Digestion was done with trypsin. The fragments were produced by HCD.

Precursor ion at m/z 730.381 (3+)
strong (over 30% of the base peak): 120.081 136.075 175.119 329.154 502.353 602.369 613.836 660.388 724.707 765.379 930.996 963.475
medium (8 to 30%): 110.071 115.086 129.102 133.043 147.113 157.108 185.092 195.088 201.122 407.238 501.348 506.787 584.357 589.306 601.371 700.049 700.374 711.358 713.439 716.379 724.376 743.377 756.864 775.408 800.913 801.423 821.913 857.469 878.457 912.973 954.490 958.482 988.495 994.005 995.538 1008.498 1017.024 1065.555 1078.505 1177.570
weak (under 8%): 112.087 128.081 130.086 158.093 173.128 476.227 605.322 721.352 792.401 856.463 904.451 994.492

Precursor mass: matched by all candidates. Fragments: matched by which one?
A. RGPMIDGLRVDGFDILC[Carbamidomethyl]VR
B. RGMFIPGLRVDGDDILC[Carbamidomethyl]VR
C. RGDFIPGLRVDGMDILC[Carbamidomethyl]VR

Select C (RGDFIPGLRVDGMDILC[Carbamidomethyl]VR).

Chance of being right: 99%
Fragment matches: 175.12 -> y_1 +R; 660.39 -> y_5; 775.41 -> y_6 +D; 963.48 -> y_8 +GM; 1078.51 -> y_9 +D; 1177.57 -> y_10 +V; 800.91 -> y_14^2; 857.47 -> y_15^2 +I; 931.00 -> y_16^2 +F; 988.50 -> y_17^2 +D; 1017.02 -> y_18^2 +G; 329.15 -> b_3 +RGD; 476.23 -> b_4 +F; 589.31 -> b_5 +I; 743.38 -> b_7 +PG; 856.46 -> b_8 +L; 506.79 -> b_9^2 +R; 613.84 -> b_11^2 +VD; 765.38 -> b_14^2 +GMD; 821.91 -> b_15^2 +I; 878.46 -> b_16^2 +L; 958.48 -> b_17^2 +C[Carbamidomethyl]; 157.11 -> y_1-H2O; 158.09 -> y_1-NH3; 792.40 -> y_14-NH3^2; 1008.50 -> y_18-NH3^2; 995.54 -> b_9-NH3; 605.32 -> b_11-NH3^2; 756.86 -> b_14-NH3^2; 724.38 -> precursor-H2O^3; 724.71 -> precursor-NH3^3; 112.09 -> R-NH3 immonium; 120.08 -> F immonium; 133.04 -> C(cam) immonium